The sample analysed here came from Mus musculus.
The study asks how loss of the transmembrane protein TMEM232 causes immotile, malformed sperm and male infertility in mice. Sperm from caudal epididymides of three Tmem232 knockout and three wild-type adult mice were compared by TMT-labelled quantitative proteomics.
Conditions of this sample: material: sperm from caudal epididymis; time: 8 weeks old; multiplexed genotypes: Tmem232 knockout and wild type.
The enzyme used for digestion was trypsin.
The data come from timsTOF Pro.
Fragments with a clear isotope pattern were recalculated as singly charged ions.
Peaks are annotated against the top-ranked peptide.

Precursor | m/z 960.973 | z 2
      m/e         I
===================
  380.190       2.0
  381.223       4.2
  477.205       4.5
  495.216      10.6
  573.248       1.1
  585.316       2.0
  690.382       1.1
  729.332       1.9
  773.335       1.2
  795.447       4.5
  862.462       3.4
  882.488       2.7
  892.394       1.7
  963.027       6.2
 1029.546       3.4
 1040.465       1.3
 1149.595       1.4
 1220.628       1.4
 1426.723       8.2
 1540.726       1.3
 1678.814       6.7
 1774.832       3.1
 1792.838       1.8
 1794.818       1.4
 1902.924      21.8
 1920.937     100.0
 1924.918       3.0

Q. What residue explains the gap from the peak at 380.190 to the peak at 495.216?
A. The match is aspartate (D): gap 115.026, residue mass 115.027.

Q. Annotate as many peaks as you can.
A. 1920.94 is precursor, 495.22 is b4, 1426.72 is y12, 1678.81 is y14, 477.21 is b4-H2O, 795.45 is y7, 381.22 is y3, 1029.55 is y9, 1774.83 is b15, 882.49 is y8, 585.32 is y5, 380.19 is b3, 729.33 is b6, 892.39 is b7, 1540.73 is b13

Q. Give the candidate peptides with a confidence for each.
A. ELHDPHYFSPIGFPHK
How sure: very strong, 99%

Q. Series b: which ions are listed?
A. b3, b4, b6, b7, b13 and b15.